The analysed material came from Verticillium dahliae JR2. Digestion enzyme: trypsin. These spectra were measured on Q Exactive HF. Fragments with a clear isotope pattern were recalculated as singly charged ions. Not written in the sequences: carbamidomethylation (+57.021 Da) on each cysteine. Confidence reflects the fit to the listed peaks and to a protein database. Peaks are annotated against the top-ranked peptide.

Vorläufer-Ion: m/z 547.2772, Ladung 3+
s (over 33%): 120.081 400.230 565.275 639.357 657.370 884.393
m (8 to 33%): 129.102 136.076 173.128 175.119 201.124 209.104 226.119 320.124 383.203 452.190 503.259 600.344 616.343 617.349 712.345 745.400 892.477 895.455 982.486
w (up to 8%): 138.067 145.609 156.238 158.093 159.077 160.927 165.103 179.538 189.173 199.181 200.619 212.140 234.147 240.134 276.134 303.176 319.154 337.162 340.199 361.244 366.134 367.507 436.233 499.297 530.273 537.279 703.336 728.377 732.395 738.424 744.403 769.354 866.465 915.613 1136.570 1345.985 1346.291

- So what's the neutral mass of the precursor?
  1638.810 Da. Working: subtract the proton mass 1.00728 from the m/z, then multiply by 3.

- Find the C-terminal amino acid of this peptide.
  R, arginine.

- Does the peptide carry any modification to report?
  No modification to report.

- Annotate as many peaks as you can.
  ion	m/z
y4	400.230
F immonium	120.081
y7	657.370
b8	884.393
b5	565.275
y7-H2O	639.357
int. TV-CO	173.128
b4	452.190
int. TV	201.124
y1	175.119
b2	209.104
y4-NH3	383.203
int. PAG	226.119
y6	600.344
int. FGD	320.124
b6	712.345
y4^2	200.619
a5	537.279
y8-H2O	738.424
b3	337.162
y5	499.297
b7	769.354
b3-H2O	319.154
y3	303.176
int. GT	159.077
y1-NH3	158.093
y9^2	436.233

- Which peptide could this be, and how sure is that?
  HAQDLFGDVGTVPAGR
Confidence: very strong

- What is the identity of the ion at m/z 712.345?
  m/z 712.345, ion b6, the first 6 residues (HAQDLF), charge 1+.